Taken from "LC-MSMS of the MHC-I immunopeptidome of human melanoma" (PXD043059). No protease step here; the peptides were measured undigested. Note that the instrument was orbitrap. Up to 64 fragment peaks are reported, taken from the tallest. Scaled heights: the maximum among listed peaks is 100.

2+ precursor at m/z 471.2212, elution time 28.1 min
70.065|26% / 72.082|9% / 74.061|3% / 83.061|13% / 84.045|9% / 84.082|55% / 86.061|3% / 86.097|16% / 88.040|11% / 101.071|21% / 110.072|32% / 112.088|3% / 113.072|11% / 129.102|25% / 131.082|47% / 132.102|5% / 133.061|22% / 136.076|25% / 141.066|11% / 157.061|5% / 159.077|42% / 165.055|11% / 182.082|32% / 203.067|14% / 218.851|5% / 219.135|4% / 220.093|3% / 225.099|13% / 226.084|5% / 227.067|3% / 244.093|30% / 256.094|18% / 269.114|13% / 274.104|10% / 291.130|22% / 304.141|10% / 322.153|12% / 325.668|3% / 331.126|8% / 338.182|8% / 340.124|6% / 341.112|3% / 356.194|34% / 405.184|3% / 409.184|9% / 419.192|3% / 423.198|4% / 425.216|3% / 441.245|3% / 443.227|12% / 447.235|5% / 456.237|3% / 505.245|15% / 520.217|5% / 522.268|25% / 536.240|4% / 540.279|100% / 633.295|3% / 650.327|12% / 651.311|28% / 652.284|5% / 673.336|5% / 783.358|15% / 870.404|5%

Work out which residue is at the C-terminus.
Leucine or isoleucine, symbol L/I.

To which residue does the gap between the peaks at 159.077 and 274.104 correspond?
A residue mass of 115.027, that of aspartate (D), matches the observed gap of 115.027.

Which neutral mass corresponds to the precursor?
The neutral mass is 940.428 Da, from (m/z − 1.00728) × 2.

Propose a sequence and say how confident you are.
ASDQPSHSL
Match confidence: 99%
Could also be: none in contention

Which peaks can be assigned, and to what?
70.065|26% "immonium P" / 72.082|9% "?" / 74.061|3% "?" / 83.061|13% "?" / 84.045|9% "immonium Q-NH3" / 84.082|55% "?" / 86.061|3% "?" / 86.097|16% "immonium L/I" / 88.040|11% "immonium D" / 101.071|21% "immonium Q" / 110.072|32% "immonium H" / 112.088|3% "?" / 113.072|11% "?" / 129.102|25% "?" / 131.082|47% "a2+" / 132.102|5% "y1+" / 133.061|22% "?" / 136.076|25% "?" / 141.066|11% "b2-H2O+" / 157.061|5% "?" / 159.077|42% "b2+" / 165.055|11% "?" / 182.082|32% "?" / 203.067|14% "int SD" / 218.851|5% "?" / 219.135|4% "y2+" / 220.093|3% "?" / 225.099|13% "int SH" / 226.084|5% "?" / 227.067|3% "?" / 244.093|30% "int DQ" / 256.094|18% "b3-H2O+" / 269.114|13% "?" / 274.104|10% "b3+" / 291.130|22% "?" / 304.141|10% "int PSH-H2O" / 322.153|12% "int PSH" / 325.668|3% "y6-H2O++" / 331.126|8% "int SDQ" / 338.182|8% "y3-H2O+" / 340.124|6% "?" / 341.112|3% "?" / 356.194|34% "y3+" / 405.184|3% "?" / 409.184|9% "int PSHS" / 419.192|3% "?" / 423.198|4% "?" / 425.216|3% "y4-H2O+" / 441.245|3% "?" / 443.227|12% "y4+" / 447.235|5% "?" / 456.237|3% "?" / 505.245|15% "?" / 520.217|5% "?" / 522.268|25% "y5-H2O+" / 536.240|4% "?" / 540.279|100% "y5+" / 633.295|3% "?" / 650.327|12% "y6-H2O+" / 651.311|28% "y6-NH3+" / 652.284|5% "?" / 673.336|5% "?" / 783.358|15% "y7+" / 870.404|5% "y8+"